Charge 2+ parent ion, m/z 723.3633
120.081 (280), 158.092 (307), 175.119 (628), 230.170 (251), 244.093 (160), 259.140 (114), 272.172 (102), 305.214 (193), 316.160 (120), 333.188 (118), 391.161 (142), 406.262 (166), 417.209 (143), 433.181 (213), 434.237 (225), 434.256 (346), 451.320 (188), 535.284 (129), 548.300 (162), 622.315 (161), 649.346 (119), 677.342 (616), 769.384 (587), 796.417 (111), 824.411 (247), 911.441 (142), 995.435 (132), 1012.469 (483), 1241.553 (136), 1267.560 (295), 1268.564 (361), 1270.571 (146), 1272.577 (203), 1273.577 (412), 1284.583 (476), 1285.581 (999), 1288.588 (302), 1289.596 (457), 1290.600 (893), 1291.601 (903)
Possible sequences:
#1 (+304.21)-ENEFSTTGTR, probability 99%
Bond coverage: 8 of 9; Precursor neutral mass: 1444.712 Da
Peak annotations: y1 = 175.119, b3 = 677.342, y7 = 769.384, y9 = 1012.469, b1 = 434.256, y1-NH3 = 158.092, F immonium = 120.081, b4 = 824.411, y4 = 434.237, cleaved tag = 305.214, a1 = 406.262, b2 = 548.300, y6 = 622.315, int(NE) = 244.093, y4-NH3 = 417.209, b5 = 911.441, int(NEF) = 391.161, y9-NH3 = 995.435, y5 = 535.284, y3-NH3 = 316.160, a3 = 649.346, y3 = 333.188, y2-NH3 = 259.140, a4 = 796.417

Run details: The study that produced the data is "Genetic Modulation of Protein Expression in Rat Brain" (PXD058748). The sample is from Rattus norvegicus. Conditions of this sample: material: whole brain. Proteins were digested with trypsin. Instrument and fragmentation method: Orbitrap Fusion, HCD.